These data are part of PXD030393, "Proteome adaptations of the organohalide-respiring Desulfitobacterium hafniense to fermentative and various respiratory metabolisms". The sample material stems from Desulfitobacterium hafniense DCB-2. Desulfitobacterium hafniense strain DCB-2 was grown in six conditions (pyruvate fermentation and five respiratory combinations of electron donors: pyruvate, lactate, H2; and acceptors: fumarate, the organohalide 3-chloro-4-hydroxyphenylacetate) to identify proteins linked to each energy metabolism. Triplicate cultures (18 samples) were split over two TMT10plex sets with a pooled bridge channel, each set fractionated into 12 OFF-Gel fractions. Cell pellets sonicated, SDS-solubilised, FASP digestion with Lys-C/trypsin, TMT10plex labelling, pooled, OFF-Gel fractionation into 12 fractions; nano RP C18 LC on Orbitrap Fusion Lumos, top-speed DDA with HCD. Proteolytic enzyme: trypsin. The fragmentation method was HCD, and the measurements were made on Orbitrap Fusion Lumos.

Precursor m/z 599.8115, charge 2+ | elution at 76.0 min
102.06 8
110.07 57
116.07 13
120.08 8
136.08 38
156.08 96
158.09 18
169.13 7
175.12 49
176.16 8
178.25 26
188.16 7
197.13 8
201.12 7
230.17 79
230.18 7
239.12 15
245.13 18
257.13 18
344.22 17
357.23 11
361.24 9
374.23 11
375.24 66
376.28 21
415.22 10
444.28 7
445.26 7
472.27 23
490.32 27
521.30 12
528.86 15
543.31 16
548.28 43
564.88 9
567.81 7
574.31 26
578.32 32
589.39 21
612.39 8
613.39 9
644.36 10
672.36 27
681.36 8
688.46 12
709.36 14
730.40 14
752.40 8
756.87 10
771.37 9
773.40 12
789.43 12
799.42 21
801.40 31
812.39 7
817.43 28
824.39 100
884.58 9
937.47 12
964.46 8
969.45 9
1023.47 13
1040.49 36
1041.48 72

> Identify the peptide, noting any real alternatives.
{"(+229.16)-GSFGMDISR": "firm"}

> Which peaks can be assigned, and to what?
m/z 120.08: Imm-F
m/z 158.09: y1-NH3
m/z 175.12: y1
m/z 230.17: tag ion
m/z 245.13: y2-NH3
m/z 357.23: y3-H2O
m/z 374.23: b2
m/z 375.24: y3
m/z 521.30: b3
m/z 578.32: b4
m/z 681.36: a5
m/z 709.36: b5
m/z 824.39: b6
m/z 937.47: b7